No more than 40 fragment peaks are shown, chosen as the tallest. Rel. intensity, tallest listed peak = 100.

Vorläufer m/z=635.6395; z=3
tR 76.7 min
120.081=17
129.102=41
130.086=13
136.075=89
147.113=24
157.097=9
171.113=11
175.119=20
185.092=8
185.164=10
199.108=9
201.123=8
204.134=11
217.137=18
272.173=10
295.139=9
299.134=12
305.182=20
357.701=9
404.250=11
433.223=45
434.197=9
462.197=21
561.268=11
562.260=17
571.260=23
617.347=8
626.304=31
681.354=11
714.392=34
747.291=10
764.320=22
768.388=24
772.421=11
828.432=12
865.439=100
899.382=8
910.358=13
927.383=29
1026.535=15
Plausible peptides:
  DKYGNEGYIPSNYVTGK (almost certain)
Mods: none; Elemental formula: C85H125N21O29; Calculated mass: 1903.8952 Da; Mass error: +0.8 ppm; Matched intensity: 66%; Cleavages seen: 9 of 16; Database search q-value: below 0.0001; Protein: Tyrosine-protein kinase Tec (TEC, P42680)
Matched peaks:
129.102  y1-H2O
130.086  y1-NH3
136.075  imm. Y
147.113  y1
157.097  internal PS-CO
185.092  internal PS
201.123  internal VT
204.134  y2
299.134  internal PSN
305.182  y3
404.250  y4
433.223  y8++
462.197  internal PSNY
561.268  internal PSNYV
681.354  y6
747.291  b7-NH3
764.320  b7
768.388  y7
865.439  y8
899.382  a8
910.358  b8-NH3
927.383  b8

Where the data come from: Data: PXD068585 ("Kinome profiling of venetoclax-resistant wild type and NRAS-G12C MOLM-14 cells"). The biological source of the sample is Homo sapiens. Enzyme: trypsin. Instrument used: Q Exactive HF. Fragmentation used: HCD.